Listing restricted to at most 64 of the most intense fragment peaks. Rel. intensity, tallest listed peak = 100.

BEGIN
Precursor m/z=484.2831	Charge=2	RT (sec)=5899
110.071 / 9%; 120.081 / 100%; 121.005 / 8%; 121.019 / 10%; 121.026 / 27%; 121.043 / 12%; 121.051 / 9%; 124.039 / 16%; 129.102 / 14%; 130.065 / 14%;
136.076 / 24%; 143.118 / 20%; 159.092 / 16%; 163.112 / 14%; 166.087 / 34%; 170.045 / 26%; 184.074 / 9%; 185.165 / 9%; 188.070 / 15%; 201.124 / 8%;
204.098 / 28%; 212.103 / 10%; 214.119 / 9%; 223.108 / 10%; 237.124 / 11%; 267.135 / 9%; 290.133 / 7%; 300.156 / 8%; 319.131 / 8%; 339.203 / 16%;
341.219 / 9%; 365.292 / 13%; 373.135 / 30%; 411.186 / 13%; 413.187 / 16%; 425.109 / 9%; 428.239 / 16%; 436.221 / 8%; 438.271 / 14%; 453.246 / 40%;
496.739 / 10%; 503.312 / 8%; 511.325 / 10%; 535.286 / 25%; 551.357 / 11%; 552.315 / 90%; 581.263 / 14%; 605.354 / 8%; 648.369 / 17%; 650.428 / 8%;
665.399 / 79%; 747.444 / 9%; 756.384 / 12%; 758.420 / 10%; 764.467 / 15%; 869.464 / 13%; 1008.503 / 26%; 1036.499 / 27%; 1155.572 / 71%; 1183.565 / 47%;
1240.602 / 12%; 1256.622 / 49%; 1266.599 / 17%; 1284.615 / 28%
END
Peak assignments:
- y(2) +NA, 204.098
- b(2) +NP, 212.103
- b(4) +LQ, 453.246
- b(5) +V, 552.315
- b(6) +L, 665.399
- b(7) +V, 764.467
- b(4)-NH3, 436.221
- b(5)-NH3, 535.286
- b(6)-NH3, 648.369
- b(7)-NH3, 747.444
- int PLQ, 339.203
- int LQV, 341.219
- int PLQV, 438.271
- int PLQVL, 551.357
- int PLQVLV, 650.428
Ranked matches:
1) NPLQVLVNA (99%)
Mods: none
Molecular formula: C43H74N12O13
Mass error: +1.9 ppm
Matched intensity: 29%
Cleavages seen: 5 of 8
From protein: Small ribosomal subunit protein uS7 (RPS5, P46782)
Taxon: Homo sapiens
Neutral mass: 966.552 Da

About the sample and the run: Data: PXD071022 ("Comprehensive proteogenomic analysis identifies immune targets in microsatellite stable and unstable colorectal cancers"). The sample was prepared from Homo sapiens. The sample: material: primary tumor tissue (colon); clinical group: colorectal adenocarcinoma; extract: HLA class I peptides (W6/32 immunoprecipitation). No protease step here; the peptides were measured undigested. Instrument = Orbitrap Ascend.